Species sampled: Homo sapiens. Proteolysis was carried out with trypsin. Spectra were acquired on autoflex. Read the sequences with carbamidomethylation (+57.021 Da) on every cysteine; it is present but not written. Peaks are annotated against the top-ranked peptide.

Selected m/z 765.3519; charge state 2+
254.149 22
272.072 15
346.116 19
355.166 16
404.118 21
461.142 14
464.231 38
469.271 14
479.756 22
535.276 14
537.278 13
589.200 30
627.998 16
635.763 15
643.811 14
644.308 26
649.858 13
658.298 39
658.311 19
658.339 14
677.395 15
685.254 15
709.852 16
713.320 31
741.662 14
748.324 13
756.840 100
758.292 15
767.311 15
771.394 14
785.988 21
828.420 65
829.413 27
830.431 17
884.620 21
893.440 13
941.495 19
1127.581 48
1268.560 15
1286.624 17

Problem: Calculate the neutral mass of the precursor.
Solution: 1528.689 Da. Working: subtract the proton mass 1.00728 from the m/z, then multiply by 2.

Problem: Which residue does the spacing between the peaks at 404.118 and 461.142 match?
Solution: The distance between the peaks is 57.024, which fits the residue mass of glycine (G), 57.021.

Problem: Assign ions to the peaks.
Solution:
* 464.231 = y4+
* 658.311 = y6+ +GH
* 771.394 = y7+ +L
* 828.420 = y8+ +G
* 941.495 = y9+ +L
* 535.276 = y10++ +Q
* 1286.624 = y12+ +CG
* 643.811 = y12++
* 404.118 = b3+ +NEC
* 461.142 = b4+ +G
* 589.200 = b5+ +Q
* 685.254 = b6-NH3+
* 756.840 = p-NH3++
* 346.116 = internal CGQ

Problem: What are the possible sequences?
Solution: NECGQLGLGHTESK
Confidence in the match: firm

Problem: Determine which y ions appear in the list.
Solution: y4, y6, y7, y8, y9, y10 and y12.

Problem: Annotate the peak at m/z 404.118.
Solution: Peak m/z 404.118 -> b3+: the first 3 residues (NEC), charge 1+.